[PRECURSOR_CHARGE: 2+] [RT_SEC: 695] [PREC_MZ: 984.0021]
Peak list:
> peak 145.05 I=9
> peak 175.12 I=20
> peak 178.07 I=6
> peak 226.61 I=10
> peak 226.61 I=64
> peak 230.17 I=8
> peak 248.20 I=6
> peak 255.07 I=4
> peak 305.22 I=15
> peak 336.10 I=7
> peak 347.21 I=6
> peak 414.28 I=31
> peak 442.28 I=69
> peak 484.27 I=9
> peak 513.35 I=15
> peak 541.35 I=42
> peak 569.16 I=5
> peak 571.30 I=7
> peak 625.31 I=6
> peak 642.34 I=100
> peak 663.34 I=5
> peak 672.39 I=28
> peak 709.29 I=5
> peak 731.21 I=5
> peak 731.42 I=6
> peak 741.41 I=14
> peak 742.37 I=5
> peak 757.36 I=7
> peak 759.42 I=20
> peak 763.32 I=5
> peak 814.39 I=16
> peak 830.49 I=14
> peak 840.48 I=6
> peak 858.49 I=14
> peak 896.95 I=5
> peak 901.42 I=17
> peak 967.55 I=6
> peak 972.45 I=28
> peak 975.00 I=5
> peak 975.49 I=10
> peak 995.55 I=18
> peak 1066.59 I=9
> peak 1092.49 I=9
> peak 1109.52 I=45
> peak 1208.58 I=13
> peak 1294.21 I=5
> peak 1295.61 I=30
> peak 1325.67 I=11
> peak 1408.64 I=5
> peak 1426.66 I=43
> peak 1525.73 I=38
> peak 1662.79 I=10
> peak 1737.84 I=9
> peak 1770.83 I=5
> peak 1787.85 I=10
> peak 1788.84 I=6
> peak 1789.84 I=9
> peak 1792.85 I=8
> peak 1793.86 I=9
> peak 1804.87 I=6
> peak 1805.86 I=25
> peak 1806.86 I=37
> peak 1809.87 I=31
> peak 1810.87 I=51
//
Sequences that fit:
* [TMTpro]-HVMSVHASGDASHTAR (confident, 99%)
Modifications: a TMTpro tag on the N-terminus | Calculated monoisotopic mass: 1965.9764 Da | Mass error: +6.7 ppm | Bond coverage: 14 of 15 | Protein: Band 4.1-like protein 3 (Epb41l3, Q9WV92)
Fragment matches: 175.12 = y1+ | 347.21 = y3+ | 484.27 = y4+ | 571.30 = y5+ | 642.34 = y6+ | 757.36 = y7+ | 814.39 = y8+ | 901.42 = y9+ | 972.45 = y10+ | 1109.52 = y11+ | 1208.58 = y12+ | 1295.61 = y13+ | 1426.66 = y14+ | 1525.73 = y15+ | 442.28 = b1+ | 541.35 = b2+ | 672.39 = b3+ | 759.42 = b4+ | 858.49 = b5+ | 995.55 = b6+ | 1066.59 = b7+ | 1325.67 = b10+ | 663.34 = b10++ | 742.37 = b12++ | 896.95 = b15++ | 625.31 = y6-NH3+ | 1092.49 = y11-NH3+ | 1408.64 = y14-H2O+ | 741.41 = b4-H2O+ | 840.48 = b5-H2O+ | 414.28 = a1+ | 513.35 = a2+ | 731.42 = a4+ | 830.49 = a5+ | 967.55 = a6+ | 975.00 = precursor-H2O++ | 975.49 = precursor-NH3++ | 305.22 = cleaved tag

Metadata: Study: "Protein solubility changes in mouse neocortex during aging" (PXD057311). Sampled organism(s): Mus musculus. Experimental condition: run type: fraction series; material: neocortex; fraction: basic pH fraction 64. Enzyme: trypsin. Acquisition: HCD on Orbitrap Exploris 480.